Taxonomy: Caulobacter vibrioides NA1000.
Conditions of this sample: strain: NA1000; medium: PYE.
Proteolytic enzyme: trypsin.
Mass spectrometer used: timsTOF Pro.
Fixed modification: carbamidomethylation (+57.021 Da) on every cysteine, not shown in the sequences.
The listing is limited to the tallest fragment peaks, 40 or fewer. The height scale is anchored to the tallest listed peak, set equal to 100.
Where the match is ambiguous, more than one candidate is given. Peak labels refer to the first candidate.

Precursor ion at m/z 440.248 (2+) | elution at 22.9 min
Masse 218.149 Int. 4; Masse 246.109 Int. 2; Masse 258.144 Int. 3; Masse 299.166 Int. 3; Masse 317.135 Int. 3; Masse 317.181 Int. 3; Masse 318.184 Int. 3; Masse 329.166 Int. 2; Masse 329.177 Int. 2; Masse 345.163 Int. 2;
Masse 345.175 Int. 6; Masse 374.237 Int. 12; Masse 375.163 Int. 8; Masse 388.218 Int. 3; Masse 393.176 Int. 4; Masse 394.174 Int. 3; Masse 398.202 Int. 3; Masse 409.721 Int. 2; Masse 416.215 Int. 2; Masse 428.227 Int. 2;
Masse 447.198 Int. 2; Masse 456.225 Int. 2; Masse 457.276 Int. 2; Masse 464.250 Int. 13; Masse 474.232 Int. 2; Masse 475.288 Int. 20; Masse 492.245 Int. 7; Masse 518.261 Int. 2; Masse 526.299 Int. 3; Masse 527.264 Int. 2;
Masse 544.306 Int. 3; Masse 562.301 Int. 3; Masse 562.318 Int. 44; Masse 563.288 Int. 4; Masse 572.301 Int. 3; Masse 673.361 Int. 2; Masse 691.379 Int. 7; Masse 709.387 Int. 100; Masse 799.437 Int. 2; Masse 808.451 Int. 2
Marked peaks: 218.149 (y2 +AK), 374.237 (y4 +GV), 475.288 (y5 +T), 562.318 (y6 +S), 709.387 (y7 +F), 808.451 (y8 +V), 318.184 (b3 +AVF), 563.288 (b6 +STG), 457.276 (y5-H2O), 544.306 (y6-H2O), 691.379 (y7-H2O), 246.109 (int STG), 258.144 (int TGV), 345.175 (int STGV), 393.176 (int FSTG)
Best match: AVFSTGVAK - 0.99
Modified residues: none; Theoretical neutral mass: 878.4862 Da; Matched intensity: 74%; Cleavages seen: 7 of 8; Precursor neutral mass: 878.481 Da